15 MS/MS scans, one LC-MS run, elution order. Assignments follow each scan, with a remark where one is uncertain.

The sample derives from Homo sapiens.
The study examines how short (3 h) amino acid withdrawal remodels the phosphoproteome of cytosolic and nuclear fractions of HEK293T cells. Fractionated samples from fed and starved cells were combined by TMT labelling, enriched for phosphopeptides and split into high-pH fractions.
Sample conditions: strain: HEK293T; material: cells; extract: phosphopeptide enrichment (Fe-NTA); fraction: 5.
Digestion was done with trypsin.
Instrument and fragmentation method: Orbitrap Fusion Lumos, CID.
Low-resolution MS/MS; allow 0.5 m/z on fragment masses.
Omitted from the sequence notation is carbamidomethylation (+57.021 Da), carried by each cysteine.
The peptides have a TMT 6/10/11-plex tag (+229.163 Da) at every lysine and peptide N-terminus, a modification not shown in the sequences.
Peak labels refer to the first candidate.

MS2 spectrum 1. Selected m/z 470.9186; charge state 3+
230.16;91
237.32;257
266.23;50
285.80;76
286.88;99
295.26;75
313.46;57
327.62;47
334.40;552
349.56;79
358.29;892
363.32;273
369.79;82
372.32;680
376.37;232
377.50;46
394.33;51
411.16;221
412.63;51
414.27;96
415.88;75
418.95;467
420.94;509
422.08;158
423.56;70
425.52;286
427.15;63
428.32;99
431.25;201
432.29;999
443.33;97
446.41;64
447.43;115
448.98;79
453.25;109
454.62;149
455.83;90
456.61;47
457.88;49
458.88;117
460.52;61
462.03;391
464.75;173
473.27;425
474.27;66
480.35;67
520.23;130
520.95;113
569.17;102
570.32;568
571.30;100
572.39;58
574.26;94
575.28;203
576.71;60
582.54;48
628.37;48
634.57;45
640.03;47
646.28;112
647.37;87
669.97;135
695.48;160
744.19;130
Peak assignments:
* 376.37 = y1 +K
* 473.27 = y2 +P
* 237.32 = y2(2+)
* 570.32 = y3 +P
* 334.40 = y4(2+) +P
* 744.19 = b4
* 358.29 = y1-H2O
* 646.28 = b4-H3PO4
* 372.32 = b5-H3PO4(2+) or b4(2+)
* 420.94 = b6-H3PO4(2+) or b5(2+)
* 377.50 = y1 isotope
* 474.27 = y2 isotope
* 571.30 = y3 isotope
Peptide call: YS[Phospho]PSPPPK
Assignment confidence: likely
Alternatives: YSPS[Phospho]PPPK, long shot
The doubt is over which residue is modified.

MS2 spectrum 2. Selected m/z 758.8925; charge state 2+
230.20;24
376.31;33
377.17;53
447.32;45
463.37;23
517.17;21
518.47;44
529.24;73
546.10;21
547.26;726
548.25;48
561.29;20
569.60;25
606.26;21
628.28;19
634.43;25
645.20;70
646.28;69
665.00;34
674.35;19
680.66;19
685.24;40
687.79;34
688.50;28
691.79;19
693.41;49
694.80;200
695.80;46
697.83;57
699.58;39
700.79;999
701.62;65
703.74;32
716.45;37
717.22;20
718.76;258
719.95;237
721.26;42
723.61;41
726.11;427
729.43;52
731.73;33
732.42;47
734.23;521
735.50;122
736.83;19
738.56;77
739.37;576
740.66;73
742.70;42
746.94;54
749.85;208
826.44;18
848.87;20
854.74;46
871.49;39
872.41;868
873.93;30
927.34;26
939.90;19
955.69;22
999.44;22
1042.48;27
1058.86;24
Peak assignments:
* 376.31 = y1 +K
* 447.32 = y2 +A
* 872.41 = y6
* 377.17 = b1 +F
* 645.20 = b3 +ST[Phospho]
* 871.49 = b5 +PE
* 999.44 = b6 +Q
* 547.26 = b3-H3PO4
* 749.85 = precursor-H2O(2+)
* 548.25 = b3-H3PO4 isotope
Peptide call: FST[Phospho]PEQAAK
Assignment confidence: likely
Alternatives: FS[Phospho]TPEQAAK, long shot
The doubt is over which residue is modified.

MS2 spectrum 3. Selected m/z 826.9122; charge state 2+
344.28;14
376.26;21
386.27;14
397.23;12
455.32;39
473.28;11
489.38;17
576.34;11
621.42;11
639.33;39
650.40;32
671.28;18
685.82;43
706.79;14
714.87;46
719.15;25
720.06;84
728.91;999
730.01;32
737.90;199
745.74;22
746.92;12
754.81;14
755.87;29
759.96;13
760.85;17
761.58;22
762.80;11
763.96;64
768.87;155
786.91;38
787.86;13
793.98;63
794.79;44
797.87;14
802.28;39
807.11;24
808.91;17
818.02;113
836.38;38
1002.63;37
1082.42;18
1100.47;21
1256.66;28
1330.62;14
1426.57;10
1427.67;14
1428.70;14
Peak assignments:
* 376.26 = y1 +K
* 576.34 = y3 +SL
* 836.38 = y5 +PY
* 1100.47 = y7 +PS[Phospho]
* 650.40 = b3 +RS[Phospho]P
* 639.33 = b8(2+)
* 1002.63 = y7-H3PO4
* 455.32 = b2-H3PO4
* 719.15 = b4-H3PO4
* 818.02 = precursor-H2O(2+)
Peptide call: RS[Phospho]PS[Phospho]PYSLK
Assignment confidence: very likely

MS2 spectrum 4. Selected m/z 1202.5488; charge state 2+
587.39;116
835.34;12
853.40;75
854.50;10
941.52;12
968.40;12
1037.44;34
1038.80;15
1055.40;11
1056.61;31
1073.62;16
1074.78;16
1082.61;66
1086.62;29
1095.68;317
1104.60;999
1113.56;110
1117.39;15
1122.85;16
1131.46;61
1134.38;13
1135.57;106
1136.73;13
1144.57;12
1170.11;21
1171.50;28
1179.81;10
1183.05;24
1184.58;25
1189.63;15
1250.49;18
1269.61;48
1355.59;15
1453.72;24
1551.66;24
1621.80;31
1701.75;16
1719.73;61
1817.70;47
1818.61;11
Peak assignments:
* 853.40 = y5
* 1135.57 = y7 +S[Phospho]D
* 1817.70 = y13
* 587.39 = b1 +K
* 1269.61 = b7
* 1551.66 = b9 +S[Phospho]D
* 1037.44 = y7-H3PO4
* 1719.73 = y13-H3PO4
* 854.50 = b4-H3PO4
* 941.52 = b5-H3PO4
* 1056.61 = b6-H3PO4
* 1171.50 = b7-H3PO4
* 1453.72 = b9-H3PO4
* 1621.80 = b10-NH3
* 1136.73 = y7 isotope
* 1818.61 = y13 isotope
Peptide call: KPS[Phospho]TSDDS[Phospho]DSNFEK
Assignment confidence: toss-up
Alternatives: KPSTS[Phospho]DDS[Phospho]DSNFEK, long shot; KPST[Phospho]SDDS[Phospho]DSNFEK, long shot
The doubt is over which residue is modified.

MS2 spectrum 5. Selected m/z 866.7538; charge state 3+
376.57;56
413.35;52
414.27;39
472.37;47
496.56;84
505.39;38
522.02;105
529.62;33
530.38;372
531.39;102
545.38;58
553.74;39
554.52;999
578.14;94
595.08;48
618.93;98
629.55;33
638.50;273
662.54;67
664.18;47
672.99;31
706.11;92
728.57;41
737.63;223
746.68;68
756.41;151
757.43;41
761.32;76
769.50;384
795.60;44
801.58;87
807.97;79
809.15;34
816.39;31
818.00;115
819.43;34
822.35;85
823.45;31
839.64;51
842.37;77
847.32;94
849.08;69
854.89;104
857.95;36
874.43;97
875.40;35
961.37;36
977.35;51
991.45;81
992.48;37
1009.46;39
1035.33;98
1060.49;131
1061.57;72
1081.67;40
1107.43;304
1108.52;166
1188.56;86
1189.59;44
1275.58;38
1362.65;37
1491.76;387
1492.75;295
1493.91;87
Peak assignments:
* 530.38 = y3 +PGK
* 756.41 = y5 +PE
* 1107.43 = y8 +PSS[Phospho]
* 554.52 = y8(2+)
* 618.93 = y9(2+) +E
* 662.54 = y10(2+) +S
* 706.11 = y11(2+) +S
* 769.50 = y12(2+) +Q
* 819.43 = y13(2+) +V
* 761.32 = b5
* 874.43 = b6 +I
* 1060.49 = b8 +SV
* 1188.56 = b9 +Q
* 1275.58 = b10 +S
* 638.50 = b10(2+)
* 1362.65 = b11 +S
* 1491.76 = b12 +E
* 1035.33 = b17(2+)
* 413.35 = y6-H3PO4(2+)
* 1009.46 = y8-H3PO4
* 672.99 = b11-H2O(2+)
* 737.63 = b12-H2O(2+)
* 531.39 = y3 isotope
* 757.43 = y5 isotope
* 875.40 = b6 isotope
* 1061.57 = b8 isotope
* 1108.52 = y8 isotope
* 1189.59 = b9 isotope
* 1492.75 = b12 isotope
Peptide call: M[Oxidation]QAGQISVQSSEPSS[Phospho]PEPGK
Assignment confidence: very likely
Alternatives: M[Oxidation]QAGQISVQSSEPS[Phospho]SPEPGK, long shot
The doubt is over which residue is modified.

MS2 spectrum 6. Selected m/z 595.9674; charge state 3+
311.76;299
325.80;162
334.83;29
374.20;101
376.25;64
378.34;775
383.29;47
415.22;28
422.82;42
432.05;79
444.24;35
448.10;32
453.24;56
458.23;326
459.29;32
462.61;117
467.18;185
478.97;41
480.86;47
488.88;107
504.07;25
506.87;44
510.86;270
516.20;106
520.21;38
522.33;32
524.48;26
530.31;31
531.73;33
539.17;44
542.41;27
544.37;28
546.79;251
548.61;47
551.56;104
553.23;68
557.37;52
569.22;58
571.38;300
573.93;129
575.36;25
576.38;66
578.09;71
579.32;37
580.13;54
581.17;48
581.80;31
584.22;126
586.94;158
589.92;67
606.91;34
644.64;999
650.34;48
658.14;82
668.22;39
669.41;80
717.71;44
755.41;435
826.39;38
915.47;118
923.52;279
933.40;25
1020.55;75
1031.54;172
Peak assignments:
* 755.41 = y6
* 378.34 = y6(2+)
* 826.39 = y7 +A
* 923.52 = y8 +P
* 462.61 = y8(2+)
* 1020.55 = y9 +P
* 510.86 = y9(2+)
* 415.22 = b2 +GQ
* 669.41 = b4 +SS[Phospho]
* 480.86 = b7(2+) +PPP
* 1031.54 = b8 +A
* 516.20 = b8(2+)
* 571.38 = b4-H3PO4
* 467.18 = b8-H3PO4(2+)
Peptide call: GQSS[Phospho]PPPAPPICLR
Assignment confidence: likely
Alternatives: GQS[Phospho]SPPPAPPICLR, long shot
The doubt is over which residue is modified.

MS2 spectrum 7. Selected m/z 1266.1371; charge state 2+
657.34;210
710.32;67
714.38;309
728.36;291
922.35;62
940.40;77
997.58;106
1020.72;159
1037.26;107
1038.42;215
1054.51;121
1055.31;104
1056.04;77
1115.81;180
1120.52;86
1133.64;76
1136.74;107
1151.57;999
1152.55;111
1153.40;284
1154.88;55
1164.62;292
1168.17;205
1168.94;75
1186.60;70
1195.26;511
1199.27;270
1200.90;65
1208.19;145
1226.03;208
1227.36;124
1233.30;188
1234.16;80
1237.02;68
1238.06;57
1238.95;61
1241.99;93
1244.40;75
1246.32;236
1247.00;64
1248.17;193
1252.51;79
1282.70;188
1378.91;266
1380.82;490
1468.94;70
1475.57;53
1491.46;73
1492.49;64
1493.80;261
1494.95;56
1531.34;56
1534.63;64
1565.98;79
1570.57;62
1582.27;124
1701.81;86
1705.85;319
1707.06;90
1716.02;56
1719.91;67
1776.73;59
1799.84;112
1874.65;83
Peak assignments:
* 657.34 = y4
* 714.38 = y5 +G
* 997.58 = y8 +PSV
* 1054.51 = y9 +G
* 1151.57 = y10 +P
* 1378.91 = y12 +VQ
* 1493.80 = y13 +D
* 1705.85 = y15 +PD
* 1038.42 = b8
* 1153.40 = b9 +D
* 1252.51 = b10 +V
* 1534.63 = b13 +QPG
* 1133.64 = y10-H2O
* 728.36 = b6-H3PO4
* 940.40 = b8-H3PO4
* 1282.70 = b11-H3PO4
* 1719.91 = b16-H3PO4
* 1799.84 = b16-H2O
* 1776.73 = b17-H3PO4
* 1152.55 = y10 isotope
* 1494.95 = y13 isotope
Peptide call: ALSGTS[Phospho]PDDVQPGPSVGPPSK
Assignment confidence: likely
Alternatives: ALS[Phospho]GTSPDDVQPGPSVGPPSK, long shot; ALSGT[Phospho]SPDDVQPGPSVGPPSK, long shot
The doubt is over which residue is modified.

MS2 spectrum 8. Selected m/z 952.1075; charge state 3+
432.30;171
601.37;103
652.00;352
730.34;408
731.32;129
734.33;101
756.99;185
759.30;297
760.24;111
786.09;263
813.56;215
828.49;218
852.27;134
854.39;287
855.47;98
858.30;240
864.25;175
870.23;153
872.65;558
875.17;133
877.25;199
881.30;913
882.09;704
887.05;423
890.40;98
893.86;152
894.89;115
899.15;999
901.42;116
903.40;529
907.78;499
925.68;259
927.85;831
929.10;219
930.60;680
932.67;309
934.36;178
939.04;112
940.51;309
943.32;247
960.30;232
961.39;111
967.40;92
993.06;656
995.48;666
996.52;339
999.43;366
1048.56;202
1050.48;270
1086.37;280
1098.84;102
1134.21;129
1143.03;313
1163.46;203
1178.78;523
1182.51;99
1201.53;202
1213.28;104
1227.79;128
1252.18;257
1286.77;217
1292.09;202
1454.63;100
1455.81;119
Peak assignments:
* 734.33 = y6
* 960.30 = y8 +PE
* 930.60 = y16(2+)
* 1048.56 = y18(2+) +VH
* 759.30 = b5
* 858.30 = b6 +V
* 995.48 = b7 +H
* 652.00 = b10(2+) +PPL
* 756.99 = b12(2+) +PI
* 1182.51 = b19(2+)
* 943.32 = y8-NH3
* 1454.63 = y13-H3PO4
* 899.15 = b15-H3PO4(2+)
* 939.04 = b15-H2O(2+)
* 432.30 = b2 or y7(2+)
* 999.43 = y17(2+) or y18-H3PO4(2+)
* 760.24 = b5 isotope
* 961.39 = y8 isotope
Peptide call: SDTPEVHPPLPISQS[Phospho]PENESNDR
Assignment confidence: very likely
Alternatives: SDTPEVHPPLPIS[Phospho]QSPENESNDR, long shot
The doubt is over which residue is modified.

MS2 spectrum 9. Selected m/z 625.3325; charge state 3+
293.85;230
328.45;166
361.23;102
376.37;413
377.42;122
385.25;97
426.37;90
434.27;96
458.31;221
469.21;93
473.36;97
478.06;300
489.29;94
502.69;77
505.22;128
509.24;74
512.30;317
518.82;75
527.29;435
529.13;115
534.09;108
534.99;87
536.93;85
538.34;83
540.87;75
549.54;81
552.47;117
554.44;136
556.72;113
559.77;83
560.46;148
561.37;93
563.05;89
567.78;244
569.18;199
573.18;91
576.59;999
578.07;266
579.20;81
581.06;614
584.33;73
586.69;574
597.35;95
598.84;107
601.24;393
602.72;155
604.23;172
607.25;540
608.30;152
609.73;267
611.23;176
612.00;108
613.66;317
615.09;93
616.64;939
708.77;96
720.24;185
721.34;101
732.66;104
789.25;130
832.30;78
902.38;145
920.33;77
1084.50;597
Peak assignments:
* 376.37 = y1 +K
* 489.29 = y2 +I
* 586.69 = y3 +P
* 293.85 = y3(2+)
* 478.06 = y6(2+) +SNS[Phospho]
* 578.07 = y8(2+) +SL
* 920.33 = b6
* 529.13 = y8-H3PO4(2+)
* 426.37 = b2-H3PO4
* 512.30 = b8-H3PO4(2+)
* 552.47 = b8-H2O(2+)
* 377.42 = y1 isotope
Peptide call: LT[Phospho]PVSLSNS[Phospho]PIK
Assignment confidence: very likely

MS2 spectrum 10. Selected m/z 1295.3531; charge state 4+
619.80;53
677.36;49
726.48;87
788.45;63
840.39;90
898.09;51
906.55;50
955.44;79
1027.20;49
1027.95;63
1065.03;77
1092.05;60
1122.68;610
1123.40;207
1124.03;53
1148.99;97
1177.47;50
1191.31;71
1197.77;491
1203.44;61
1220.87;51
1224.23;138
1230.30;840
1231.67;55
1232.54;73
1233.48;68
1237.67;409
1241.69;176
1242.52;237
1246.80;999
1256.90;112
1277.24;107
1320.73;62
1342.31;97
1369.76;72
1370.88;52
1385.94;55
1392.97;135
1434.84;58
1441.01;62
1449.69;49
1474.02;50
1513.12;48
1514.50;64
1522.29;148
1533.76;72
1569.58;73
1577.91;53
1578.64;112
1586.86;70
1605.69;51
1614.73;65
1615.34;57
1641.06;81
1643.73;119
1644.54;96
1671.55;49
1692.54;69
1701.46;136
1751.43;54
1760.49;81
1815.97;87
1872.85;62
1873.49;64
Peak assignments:
* 1232.54 = y9
* 1092.05 = y18(2+)
* 1342.31 = y22(2+)
* 1643.73 = y27(2+)
* 1701.46 = y28(2+) +D
* 1872.85 = y31(2+) +DEV
* 1434.84 = b8
* 1197.77 = b16(2+)
* 726.48 = b9-H3PO4(2+)
* 898.09 = b12-H3PO4(2+)
* 955.44 = b13-H3PO4(2+)
* 1148.99 = b16-H3PO4(2+)
* 1320.73 = b19-H3PO4(2+)
* 1449.69 = b21-H3PO4(2+)
* 1514.50 = b22-H3PO4(2+)
* 1671.55 = b25-H3PO4(2+)
* 1392.97 = y23(2+) or b32(3+)
* 1233.48 = y9 isotope
Peptide call: KAS[Phospho]IS[Phospho]LTDDEVDDEEETIEEEEANEGVVDHQTELSNLAK
Assignment confidence: toss-up
Alternatives: KASIS[Phospho]LT[Phospho]DDEVDDEEETIEEEEANEGVVDHQTELSNLAK, long shot; KAS[Phospho]ISLT[Phospho]DDEVDDEEETIEEEEANEGVVDHQTELSNLAK, long shot
The doubt is over which residue is modified.

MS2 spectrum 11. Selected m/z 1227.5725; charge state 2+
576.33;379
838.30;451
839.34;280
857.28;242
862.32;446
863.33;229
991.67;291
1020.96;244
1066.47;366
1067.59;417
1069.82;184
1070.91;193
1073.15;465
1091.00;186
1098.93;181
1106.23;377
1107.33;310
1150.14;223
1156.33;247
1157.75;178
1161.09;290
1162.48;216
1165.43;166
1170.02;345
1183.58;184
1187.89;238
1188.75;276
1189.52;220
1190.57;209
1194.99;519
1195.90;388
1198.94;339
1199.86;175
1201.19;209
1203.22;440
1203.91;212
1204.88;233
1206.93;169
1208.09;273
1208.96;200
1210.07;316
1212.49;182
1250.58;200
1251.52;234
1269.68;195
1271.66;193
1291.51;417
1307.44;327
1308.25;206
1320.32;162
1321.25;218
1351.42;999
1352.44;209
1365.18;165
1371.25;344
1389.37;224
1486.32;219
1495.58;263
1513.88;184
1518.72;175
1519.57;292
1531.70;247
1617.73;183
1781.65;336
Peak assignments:
* 576.33 = y3 +ISK
* 838.30 = y5 +FD
* 1066.47 = y7 +LD
* 1020.96 = y15(2+)
* 862.32 = b6
* 1106.23 = b8 +ED
* 1250.58 = y9-H3PO4
* 1518.72 = b12-H3PO4
* 839.34 = y5 isotope
* 863.33 = b6 isotope
* 1107.33 = b8 isotope
Peptide call: SPVFSDEDS[Phospho]DLDFDISK
Assignment confidence: very likely

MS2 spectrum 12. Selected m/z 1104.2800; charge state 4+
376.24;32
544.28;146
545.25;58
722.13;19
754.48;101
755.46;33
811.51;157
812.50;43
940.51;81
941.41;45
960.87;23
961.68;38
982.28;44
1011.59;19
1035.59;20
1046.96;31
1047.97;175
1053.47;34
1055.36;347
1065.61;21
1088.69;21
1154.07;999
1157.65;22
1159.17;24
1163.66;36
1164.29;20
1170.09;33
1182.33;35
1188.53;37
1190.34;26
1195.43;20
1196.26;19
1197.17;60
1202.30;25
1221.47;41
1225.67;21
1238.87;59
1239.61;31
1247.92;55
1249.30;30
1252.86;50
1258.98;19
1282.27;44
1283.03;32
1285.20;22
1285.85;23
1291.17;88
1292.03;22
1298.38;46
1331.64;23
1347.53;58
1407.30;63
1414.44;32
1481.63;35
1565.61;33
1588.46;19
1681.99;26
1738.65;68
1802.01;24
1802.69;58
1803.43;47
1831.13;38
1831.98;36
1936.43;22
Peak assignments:
* 376.24 = y1 +K
* 544.28 = y3 +PA
* 754.48 = y5 +PL
* 811.51 = y6 +G
* 940.51 = y7 +E
* 1239.61 = y10 +ADI
* 1055.36 = y19(2+)
* 1047.97 = b16(2+)
* 1197.17 = b19(2+) +VIS
* 1282.27 = b21-H3PO4(2+)
* 545.25 = y3 isotope
* 755.46 = y5 isotope
* 812.50 = y6 isotope
* 941.41 = y7 isotope
Peptide call: YDVDLSLTTQDTEHDMVISTS[Phospho]PSGGSEADIEGPLPAK
Assignment confidence: toss-up
Alternatives: YDVDLSLTTQDTEHDMVISTSPS[Phospho]GGSEADIEGPLPAK, long shot; YDVDLSLTTQDTEHDMVISTSPSGGS[Phospho]EADIEGPLPAK, long shot
The doubt is over which residue is modified.

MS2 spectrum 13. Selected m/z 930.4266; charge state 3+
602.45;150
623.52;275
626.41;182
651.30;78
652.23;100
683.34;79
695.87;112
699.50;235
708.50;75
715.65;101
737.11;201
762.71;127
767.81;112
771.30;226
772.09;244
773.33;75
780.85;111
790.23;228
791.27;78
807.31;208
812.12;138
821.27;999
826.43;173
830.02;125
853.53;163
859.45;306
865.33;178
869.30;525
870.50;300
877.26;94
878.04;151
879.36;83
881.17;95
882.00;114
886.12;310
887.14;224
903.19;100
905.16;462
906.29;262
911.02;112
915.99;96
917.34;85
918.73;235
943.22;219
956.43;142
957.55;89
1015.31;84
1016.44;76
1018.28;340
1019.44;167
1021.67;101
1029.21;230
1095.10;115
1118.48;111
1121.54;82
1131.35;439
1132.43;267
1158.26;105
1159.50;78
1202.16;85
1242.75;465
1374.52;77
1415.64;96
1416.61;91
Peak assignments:
* 790.23 = y6
* 905.16 = y7 +D
* 1018.28 = y8 +L
* 1131.35 = y9 +L
* 1374.52 = y12 +GSV
* 917.34 = y17(2+)
* 626.41 = b4
* 683.34 = b5 +G
* 869.30 = b6 +W
* 956.43 = b7 +S
* 1415.64 = b12
* 708.50 = b12(2+)
* 737.11 = b13(2+) +G
* 830.02 = b15(2+) +SV
* 886.12 = b16(2+) +L
* 943.22 = b17(2+) +L
* 699.50 = b12-H2O(2+)
* 807.31 = y7-H3PO4 or y15-H2O(2+)
* 791.27 = y6 isotope
* 870.50 = b6 isotope
* 906.29 = y7 isotope
* 957.55 = b7 isotope
* 1019.44 = y8 isotope
* 1416.61 = b12 isotope
Peptide call: EGPLGWSSDGSLGSVLLDS[Phospho]PSS[Phospho]PR
Assignment confidence: toss-up
Alternatives: EGPLGWSSDGSLGSVLLDSPS[Phospho]S[Phospho]PR, long shot; EGPLGWSSDGSLGSVLLDS[Phospho]PS[Phospho]SPR, long shot
The doubt is over which residue is modified.

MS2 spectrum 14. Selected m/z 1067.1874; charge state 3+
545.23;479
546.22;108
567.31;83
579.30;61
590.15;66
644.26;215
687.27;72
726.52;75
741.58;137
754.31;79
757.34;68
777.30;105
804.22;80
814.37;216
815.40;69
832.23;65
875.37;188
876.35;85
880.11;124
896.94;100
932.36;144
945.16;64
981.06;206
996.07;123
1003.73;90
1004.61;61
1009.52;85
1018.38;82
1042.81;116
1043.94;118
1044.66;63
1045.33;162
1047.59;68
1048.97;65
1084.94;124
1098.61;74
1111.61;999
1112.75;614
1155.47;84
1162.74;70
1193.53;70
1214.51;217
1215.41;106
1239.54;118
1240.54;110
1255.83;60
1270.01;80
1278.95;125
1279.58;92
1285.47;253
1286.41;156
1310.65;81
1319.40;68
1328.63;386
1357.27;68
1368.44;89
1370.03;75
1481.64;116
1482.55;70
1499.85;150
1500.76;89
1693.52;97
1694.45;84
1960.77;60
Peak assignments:
* 545.23 = y5
* 644.26 = y6 +V
* 757.34 = y7 +L
* 814.37 = y8 +G
* 1111.61 = y11 +PSL
* 1239.54 = y12 +Q
* 1310.65 = y13 +A
* 579.30 = b3 +SYV
* 875.37 = b5 +S[Phospho]E
* 1214.51 = b8 +PEL
* 1285.47 = b9 +A
* 880.11 = b14(2+)
* 1960.77 = b16 +MA
* 981.06 = b16(2+)
* 1045.33 = b17(2+) +Q
* 1193.53 = b20(2+) +PSL
* 1328.63 = b23(2+) +GLV
* 777.30 = b5-H3PO4
* 1481.64 = b11-H2O
* 932.36 = b16-H3PO4(2+)
* 996.07 = b17-H3PO4(2+)
* 1044.66 = b18-H3PO4(2+)
* 1279.58 = b23-H3PO4(2+)
* 1084.94 = b18-H2O(2+) or b18-NH3(2+)
* 546.22 = y5 isotope
* 815.40 = y8 isotope
* 876.35 = b5 isotope
* 1112.75 = y11 isotope
* 1215.41 = b8 isotope
* 1240.54 = y12 isotope
* 1286.41 = b9 isotope
* 1482.55 = b11-H2O isotope
Peptide call: SYVS[Phospho]EPELATLSGDMAQPSLGLVGPESR
Assignment confidence: likely
Alternatives: S[Phospho]YVSEPELATLSGDMAQPSLGLVGPESR, long shot
The doubt is over which residue is modified.

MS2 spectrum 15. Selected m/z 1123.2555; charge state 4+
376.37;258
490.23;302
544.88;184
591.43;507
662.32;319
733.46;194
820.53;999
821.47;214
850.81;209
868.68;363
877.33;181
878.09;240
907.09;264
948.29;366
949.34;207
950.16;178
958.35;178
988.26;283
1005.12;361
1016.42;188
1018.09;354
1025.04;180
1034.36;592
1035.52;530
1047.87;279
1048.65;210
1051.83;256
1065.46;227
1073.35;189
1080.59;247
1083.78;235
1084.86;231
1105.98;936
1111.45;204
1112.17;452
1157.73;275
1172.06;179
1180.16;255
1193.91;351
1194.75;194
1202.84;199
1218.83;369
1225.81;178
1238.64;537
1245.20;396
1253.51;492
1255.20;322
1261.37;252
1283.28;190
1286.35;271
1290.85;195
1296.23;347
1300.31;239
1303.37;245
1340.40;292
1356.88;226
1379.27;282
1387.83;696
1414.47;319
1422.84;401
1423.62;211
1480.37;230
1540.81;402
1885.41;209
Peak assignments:
* 376.37 = y1 +K
* 490.23 = y2 +N
* 591.43 = y3 +T
* 662.32 = y4 +A
* 733.46 = y5 +A
* 820.53 = y6 +S
* 1202.84 = y20(2+)
* 1303.37 = y22(2+) +SI
* 877.33 = b6
* 948.29 = b7 +A
* 1253.51 = b10 +SAF
* 1340.40 = b11 +S
* 1157.73 = b20(2+)
* 1422.84 = b25(2+)
* 821.47 = y6 isotope
* 949.34 = b7 isotope
Peptide call: SQSEESASAFSADDLMSIDLAEQMANDS[Phospho]DDSISAATNK
Assignment confidence: long shot
Alternatives: SQSEESASAFSADDLMSIDLAEQMANDSDDS[Phospho]ISAATNK, long shot; SQSEESASAFSADDLMS[Phospho]IDLAEQMANDSDDSISAATNK, long shot
The doubt is over which residue is modified.